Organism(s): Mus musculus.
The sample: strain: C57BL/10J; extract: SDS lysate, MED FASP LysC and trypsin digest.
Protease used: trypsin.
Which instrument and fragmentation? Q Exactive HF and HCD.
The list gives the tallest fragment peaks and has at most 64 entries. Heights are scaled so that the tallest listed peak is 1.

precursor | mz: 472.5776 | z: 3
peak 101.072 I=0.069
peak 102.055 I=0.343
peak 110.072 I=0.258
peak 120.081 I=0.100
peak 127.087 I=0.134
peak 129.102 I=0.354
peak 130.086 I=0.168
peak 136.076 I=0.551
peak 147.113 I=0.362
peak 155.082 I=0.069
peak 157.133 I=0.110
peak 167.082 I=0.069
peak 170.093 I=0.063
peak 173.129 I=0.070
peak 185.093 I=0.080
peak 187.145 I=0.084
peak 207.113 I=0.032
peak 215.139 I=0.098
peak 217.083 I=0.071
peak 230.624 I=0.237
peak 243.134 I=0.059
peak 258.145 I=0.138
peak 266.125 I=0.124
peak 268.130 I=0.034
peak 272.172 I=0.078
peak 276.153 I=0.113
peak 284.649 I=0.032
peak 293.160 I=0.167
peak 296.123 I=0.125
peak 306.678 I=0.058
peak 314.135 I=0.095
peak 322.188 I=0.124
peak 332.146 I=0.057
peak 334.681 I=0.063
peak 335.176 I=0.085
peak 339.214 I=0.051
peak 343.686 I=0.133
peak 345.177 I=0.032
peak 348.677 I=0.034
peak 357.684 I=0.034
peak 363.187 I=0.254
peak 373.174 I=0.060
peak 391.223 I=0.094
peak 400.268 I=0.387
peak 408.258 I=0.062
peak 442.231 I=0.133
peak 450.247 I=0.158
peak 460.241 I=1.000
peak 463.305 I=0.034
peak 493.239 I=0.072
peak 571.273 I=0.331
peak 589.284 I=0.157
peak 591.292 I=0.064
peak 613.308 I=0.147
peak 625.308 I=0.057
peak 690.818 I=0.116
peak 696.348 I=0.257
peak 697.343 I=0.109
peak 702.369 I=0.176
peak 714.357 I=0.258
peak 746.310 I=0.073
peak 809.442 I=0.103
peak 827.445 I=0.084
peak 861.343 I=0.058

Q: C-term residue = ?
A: Lysine (K).

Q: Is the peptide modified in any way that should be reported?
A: No modifications to list.

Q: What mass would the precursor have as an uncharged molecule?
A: 1414.711 Da, found by subtracting 1.00728 from the m/z and multiplying the difference by 3.

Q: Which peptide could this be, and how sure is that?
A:
- ALHQYTLEPSEK (99%)

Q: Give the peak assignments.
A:
mz,ion
147.11,y1 +K
276.15,y2 +E
363.19,y3 +S
460.24,y4 +P
230.62,y4²⁺
589.28,y5 +E
702.37,y6 +L
322.19,b3 +ALH
450.25,b4 +Q
613.31,b5 +Y
714.36,b6 +T
357.68,b6²⁺
827.45,b7 +L
129.10,y1-H2O
130.09,y1-NH3
258.15,y2-H2O
345.18,y3-H2O
442.23,y4-H2O
571.27,y5-H2O
696.35,b6-H2O
348.68,b6-H2O²⁺
809.44,b7-H2O
157.13,a2
167.08,PS-H2O internal
185.09,PS internal
187.15,TL-CO internal
215.14,TL internal
217.08,SE internal
243.13,LE internal
266.13,HQ internal
296.12,EPS-H2O internal
314.14,EPS internal
101.07,immonium Q
102.06,immonium E
110.07,immonium H
136.08,immonium Y

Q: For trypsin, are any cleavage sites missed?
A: Zero.

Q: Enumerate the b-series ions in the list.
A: b3, b4, b5, b6 and b7.

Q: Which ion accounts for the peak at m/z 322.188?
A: Ion: b3. m/z: 322.188. Corresponds to the first 3 residues (ALH), charge 1+.

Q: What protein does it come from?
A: Coatomer subunit gamma-2 (Copg2, Q9QXK3), residues 561 to 572.